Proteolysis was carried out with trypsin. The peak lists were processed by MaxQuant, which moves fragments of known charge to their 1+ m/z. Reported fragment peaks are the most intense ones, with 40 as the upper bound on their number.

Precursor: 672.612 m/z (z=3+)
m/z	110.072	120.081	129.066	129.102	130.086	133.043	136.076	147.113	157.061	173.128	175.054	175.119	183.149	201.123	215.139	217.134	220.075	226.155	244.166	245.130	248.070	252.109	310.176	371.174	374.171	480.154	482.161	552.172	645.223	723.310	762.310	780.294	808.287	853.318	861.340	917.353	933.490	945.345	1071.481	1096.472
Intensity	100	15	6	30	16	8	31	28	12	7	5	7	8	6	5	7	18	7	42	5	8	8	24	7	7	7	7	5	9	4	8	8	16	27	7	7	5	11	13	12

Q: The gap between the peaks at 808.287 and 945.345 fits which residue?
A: Gap: 137.058 | Match: histidine (H) | Residue mass: 137.059

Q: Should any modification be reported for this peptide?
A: Yep: carbamidomethylation on C10.

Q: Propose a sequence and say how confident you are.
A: HNDDYYHPLC[+57.0215]FEDYK, very strong

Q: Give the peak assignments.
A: 110.072 [imm H]; 120.081 [imm F]; 129.102 [y1-H2O]; 130.086 [y1-NH3]; 133.043 [imm C(cam)]; 136.076 [imm Y]; 147.113 [y1]; 252.109 [b2]; 310.176 [y2]; 371.174 [int(PLC[+57.0215])]; 482.161 [b4]; 552.172 [int(C[+57.0215]FED)]; 645.223 [b5]; 762.310 [int(PLC[+57.0215]FED)]; 780.294 [a6]; 808.287 [b6]; 861.340 [y6]; 917.353 [a7]; 945.345 [b7]; 1071.481 [y8]

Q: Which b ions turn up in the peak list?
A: b2, b4, b5, b6 and b7.

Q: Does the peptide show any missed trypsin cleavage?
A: No, none.